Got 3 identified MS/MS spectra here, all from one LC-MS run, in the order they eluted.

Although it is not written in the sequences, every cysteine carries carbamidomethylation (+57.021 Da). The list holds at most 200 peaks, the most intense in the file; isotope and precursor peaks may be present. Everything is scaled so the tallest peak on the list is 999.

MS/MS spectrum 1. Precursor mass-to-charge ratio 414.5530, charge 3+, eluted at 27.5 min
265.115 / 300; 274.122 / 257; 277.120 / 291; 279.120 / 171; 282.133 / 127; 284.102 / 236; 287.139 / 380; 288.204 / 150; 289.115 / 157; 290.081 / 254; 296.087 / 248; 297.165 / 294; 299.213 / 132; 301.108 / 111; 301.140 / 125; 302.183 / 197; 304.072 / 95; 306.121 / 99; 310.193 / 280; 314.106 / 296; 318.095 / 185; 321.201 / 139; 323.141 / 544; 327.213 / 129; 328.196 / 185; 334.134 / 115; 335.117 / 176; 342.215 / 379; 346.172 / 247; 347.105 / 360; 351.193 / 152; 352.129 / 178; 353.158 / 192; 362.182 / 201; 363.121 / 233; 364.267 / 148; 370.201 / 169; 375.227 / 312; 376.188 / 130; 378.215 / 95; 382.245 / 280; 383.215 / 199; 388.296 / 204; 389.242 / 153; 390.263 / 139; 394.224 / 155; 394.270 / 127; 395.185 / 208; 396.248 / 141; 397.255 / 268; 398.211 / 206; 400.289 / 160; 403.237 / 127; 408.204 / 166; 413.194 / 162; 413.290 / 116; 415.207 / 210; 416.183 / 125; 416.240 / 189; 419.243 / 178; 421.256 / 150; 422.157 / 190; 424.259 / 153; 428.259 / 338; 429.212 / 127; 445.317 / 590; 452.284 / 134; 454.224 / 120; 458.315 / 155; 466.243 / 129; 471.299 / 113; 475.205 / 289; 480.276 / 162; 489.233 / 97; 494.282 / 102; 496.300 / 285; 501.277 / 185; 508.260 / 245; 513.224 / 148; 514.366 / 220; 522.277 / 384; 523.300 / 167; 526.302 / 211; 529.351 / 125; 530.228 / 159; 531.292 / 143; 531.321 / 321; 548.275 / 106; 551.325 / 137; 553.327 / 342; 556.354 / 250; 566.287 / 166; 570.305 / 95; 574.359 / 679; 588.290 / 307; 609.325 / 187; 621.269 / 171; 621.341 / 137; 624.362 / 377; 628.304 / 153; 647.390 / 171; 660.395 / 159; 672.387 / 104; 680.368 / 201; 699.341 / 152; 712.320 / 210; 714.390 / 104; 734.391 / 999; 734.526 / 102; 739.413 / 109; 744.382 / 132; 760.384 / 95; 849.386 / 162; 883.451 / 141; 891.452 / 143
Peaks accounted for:
mz,ion
388.30,y_3 +KLK
445.32,y_4 +G
574.36,y_5 +E
734.39,y_6 +C
508.26,b_4
548.28,b_9(2+)
556.35,y_5-H2O
Top hit: FVNFCEGKLK (confidence 0.90)
PTMs: only the fixed ones
Error: +7.8 ppm
Share of listed intensity explained: 13%
Cleavages seen: 5 of 9
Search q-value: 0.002
Neutral mass: 1240.637 Da
Residues the ladder does not order: F1-F4, K8-L9

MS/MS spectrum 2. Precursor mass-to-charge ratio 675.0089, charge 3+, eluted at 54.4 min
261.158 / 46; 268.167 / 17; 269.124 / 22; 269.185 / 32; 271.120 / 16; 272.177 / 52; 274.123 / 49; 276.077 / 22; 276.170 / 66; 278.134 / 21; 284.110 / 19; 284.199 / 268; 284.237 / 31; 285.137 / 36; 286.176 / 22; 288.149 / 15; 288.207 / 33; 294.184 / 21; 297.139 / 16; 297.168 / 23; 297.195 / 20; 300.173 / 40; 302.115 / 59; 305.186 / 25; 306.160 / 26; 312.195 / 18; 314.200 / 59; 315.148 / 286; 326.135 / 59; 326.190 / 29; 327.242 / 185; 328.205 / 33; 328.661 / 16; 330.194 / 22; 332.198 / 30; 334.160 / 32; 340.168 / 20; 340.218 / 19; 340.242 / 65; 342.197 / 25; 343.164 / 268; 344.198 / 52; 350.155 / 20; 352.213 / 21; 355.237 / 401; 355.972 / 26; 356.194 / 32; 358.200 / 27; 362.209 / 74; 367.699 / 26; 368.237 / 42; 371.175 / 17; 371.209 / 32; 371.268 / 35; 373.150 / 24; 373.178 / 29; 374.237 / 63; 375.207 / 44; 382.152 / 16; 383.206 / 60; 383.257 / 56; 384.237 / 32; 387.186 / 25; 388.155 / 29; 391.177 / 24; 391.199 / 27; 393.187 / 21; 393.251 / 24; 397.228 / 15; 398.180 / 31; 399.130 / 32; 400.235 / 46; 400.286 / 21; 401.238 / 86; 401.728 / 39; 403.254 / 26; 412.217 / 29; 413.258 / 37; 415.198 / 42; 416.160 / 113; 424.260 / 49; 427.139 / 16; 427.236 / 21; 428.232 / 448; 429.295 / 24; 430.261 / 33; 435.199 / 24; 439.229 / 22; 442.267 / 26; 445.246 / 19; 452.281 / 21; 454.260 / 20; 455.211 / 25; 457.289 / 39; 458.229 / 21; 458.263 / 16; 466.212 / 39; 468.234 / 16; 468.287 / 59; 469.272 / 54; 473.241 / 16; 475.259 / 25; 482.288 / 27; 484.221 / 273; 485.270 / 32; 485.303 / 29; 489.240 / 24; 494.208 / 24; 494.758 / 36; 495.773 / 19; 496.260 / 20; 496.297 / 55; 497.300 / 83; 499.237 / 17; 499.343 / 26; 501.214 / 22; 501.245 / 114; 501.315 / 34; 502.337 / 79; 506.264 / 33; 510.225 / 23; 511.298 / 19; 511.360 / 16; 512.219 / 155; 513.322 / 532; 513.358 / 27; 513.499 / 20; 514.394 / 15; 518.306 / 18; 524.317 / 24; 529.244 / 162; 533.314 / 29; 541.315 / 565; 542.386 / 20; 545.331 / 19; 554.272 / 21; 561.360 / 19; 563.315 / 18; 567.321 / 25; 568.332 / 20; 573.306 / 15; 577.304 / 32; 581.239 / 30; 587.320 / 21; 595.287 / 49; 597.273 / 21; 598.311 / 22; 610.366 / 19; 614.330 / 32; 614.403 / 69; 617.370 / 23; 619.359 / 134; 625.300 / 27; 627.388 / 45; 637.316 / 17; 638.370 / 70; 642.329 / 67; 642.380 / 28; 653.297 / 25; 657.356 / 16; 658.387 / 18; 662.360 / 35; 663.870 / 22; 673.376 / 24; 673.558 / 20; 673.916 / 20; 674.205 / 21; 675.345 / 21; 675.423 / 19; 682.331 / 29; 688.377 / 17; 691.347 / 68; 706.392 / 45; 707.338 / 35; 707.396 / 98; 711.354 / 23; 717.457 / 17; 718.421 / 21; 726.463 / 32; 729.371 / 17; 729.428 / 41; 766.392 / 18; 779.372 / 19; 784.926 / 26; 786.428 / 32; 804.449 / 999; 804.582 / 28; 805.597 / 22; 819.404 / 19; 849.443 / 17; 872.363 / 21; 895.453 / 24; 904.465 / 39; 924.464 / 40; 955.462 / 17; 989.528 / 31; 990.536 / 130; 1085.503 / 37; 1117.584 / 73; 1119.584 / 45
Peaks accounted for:
mz,ion
261.16,y_2 +NK
374.24,y_3 +L
502.34,y_4 +K
617.37,y_5 +D
924.46,y_7 +CF
691.35,y_11(2+)
955.46,y_15(2+)
637.32,y_15(3+)
343.16,b_3 +IND
529.24,b_4 +W
642.33,b_5 +I
729.37,b_6 +S
326.14,b_3-NH3
512.22,b_4-NH3
625.30,b_5-NH3
711.35,b_6-H2O
501.25,a_4
614.33,a_5
Top hit: INDWISLQECFDKLNK (confidence 0.90)
PTMs: only the fixed ones
Error: +8.3 ppm
Share of listed intensity explained: 12%
Cleavages seen: 10 of 15
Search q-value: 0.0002
From protein: Eukaryotic translation initiation factor 3 subunit C (LOC123397910, A0A8I7BEK7)
Neutral mass: 2022.005 Da
Residues the ladder does not order: N2-D3, L7-E9, C10-F11, N15-K16

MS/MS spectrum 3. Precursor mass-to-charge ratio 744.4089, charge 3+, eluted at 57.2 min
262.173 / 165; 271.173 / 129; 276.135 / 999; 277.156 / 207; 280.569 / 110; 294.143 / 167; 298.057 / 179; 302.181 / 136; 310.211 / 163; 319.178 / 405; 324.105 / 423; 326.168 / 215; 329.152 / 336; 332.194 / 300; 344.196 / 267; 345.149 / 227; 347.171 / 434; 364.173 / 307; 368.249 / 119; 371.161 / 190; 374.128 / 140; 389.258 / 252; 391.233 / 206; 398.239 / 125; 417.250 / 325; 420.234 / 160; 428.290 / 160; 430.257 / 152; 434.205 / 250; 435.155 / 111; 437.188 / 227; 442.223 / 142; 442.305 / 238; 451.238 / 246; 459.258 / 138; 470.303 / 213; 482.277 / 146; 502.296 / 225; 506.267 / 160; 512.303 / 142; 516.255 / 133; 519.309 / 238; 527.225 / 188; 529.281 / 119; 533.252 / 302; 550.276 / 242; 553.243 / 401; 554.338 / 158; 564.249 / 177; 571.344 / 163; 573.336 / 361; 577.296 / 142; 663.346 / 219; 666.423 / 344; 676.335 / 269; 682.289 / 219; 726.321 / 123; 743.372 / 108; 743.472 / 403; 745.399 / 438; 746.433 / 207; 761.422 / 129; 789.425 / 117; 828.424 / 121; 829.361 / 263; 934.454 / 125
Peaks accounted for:
mz,ion
332.19,y_3 +NAK
573.34,y_5 +LQ
276.14,b_3 +AFG
347.17,b_4 +A
434.21,b_5 +S
676.34,b_7 +EI
789.43,b_8 +I
319.18,a_4
761.42,a_8
Top hit: AFGASEIIAVDVLDEKLQNAK (confidence 0.90)
PTMs: none
Error: +9.1 ppm
Share of listed intensity explained: 22%
Cleavages seen: 7 of 20
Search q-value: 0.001
From protein: Enoyl reductase (ER) domain-containing protein (A0A8I6YWJ8)
Neutral mass: 2230.205 Da
Residues the ladder does not order: A1-G3, E6-I7, A9-K16, L17-Q18, N19-K21

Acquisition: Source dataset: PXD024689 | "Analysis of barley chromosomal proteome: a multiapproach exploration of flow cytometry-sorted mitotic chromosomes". Sample organism: Hordeum vulgare. Formaldehyde-fixed flow-sorted chromosomes were decrosslinked by heat, DNA digested by nuclease, proteins digested with trypsin in-gel or in-solution, peptides fractionated by SCX or reversed-phase microgradient, then nanoLC-MS/MS on a maXis UHR-Q-TOF, top-5 data-dependent CID. The sample: strain: Morex. Peptides were generated by digestion with trypsin. Note that the instrument was maXis.